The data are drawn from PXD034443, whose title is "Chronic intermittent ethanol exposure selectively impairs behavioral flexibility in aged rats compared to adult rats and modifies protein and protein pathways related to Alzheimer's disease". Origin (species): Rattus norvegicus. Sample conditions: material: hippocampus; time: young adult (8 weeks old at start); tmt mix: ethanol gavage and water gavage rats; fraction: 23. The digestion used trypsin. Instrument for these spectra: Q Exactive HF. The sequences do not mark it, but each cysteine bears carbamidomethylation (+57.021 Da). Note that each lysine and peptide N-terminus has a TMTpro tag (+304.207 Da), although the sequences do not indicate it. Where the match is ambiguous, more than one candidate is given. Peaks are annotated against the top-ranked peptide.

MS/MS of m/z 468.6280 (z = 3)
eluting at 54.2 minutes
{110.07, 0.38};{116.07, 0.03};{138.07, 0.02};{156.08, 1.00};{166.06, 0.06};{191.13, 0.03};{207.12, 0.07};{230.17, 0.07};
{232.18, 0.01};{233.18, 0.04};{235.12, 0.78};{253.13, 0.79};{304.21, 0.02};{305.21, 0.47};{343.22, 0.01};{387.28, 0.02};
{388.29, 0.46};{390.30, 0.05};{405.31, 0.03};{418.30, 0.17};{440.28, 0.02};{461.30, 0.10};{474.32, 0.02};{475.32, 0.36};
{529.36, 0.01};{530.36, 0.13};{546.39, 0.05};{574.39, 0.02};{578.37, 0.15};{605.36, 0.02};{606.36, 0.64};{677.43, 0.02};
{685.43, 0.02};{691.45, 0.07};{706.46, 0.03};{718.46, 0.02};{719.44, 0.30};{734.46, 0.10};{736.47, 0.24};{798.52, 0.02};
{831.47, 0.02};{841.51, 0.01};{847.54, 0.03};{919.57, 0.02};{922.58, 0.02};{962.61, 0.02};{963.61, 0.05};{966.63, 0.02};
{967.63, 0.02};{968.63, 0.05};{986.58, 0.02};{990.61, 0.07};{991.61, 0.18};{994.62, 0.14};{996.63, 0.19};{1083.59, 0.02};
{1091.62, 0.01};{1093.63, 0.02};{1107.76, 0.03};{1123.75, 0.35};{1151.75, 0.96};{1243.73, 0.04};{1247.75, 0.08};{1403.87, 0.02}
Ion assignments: y6 at 685.43, y6++ at 343.22, y9 +GPF at 986.58, b1 +L at 418.30, b2 +G at 475.32, b4 +PF at 719.44, a1 at 390.30, a4 at 691.45, precursor at 1403.87, tag ion at 305.21
Putative peptide: LGPFLLNAVR, likely